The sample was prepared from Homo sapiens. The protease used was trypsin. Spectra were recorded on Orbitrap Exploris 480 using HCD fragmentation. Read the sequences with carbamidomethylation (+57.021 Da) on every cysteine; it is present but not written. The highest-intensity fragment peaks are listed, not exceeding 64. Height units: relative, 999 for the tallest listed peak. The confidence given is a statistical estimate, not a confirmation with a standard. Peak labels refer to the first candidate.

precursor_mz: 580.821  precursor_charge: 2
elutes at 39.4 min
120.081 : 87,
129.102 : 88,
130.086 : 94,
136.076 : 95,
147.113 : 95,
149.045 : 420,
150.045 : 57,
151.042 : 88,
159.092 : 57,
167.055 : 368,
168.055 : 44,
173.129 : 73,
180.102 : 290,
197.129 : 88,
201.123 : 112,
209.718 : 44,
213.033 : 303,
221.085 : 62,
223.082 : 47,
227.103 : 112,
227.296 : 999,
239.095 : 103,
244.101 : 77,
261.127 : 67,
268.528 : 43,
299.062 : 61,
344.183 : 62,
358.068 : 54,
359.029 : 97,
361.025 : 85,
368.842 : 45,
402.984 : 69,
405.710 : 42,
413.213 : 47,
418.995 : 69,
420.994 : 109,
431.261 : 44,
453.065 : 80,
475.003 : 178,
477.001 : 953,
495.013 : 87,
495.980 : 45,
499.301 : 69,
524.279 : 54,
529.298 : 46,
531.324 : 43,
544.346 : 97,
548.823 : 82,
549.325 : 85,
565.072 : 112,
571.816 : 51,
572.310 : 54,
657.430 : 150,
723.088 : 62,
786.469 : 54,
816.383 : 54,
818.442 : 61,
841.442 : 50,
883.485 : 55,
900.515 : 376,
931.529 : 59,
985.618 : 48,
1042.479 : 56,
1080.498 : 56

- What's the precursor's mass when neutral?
  1159.627 Da [(m/z − 1.00728) × 2].

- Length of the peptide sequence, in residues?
  10 residues in total.

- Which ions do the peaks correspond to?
  y1 147.113
y4 431.261
y5 544.346
y6 657.430
y7 786.469
y8 900.515
y9++ 524.279
b2 261.127
y1-H2O 129.102
y1-NH3 130.086
y8-NH3 883.485
b2-CH4SO 197.129
precursor-CH4SO++ 548.823
precursor-H2O++ 571.816
precursor-NH3++ 572.310
precursor-CH4SO++ M+1 549.325

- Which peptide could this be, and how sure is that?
  LM[Oxidation]NEILNGIK (99%)

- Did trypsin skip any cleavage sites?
  It has none.

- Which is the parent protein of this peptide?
  Multidrug resistance-associated protein 1 (ABCC1, P33527), residues 504 to 513.

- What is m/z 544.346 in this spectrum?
  That peak, m/z 544.346, is y5: the last 5 residues (LNGIK), charge 1+.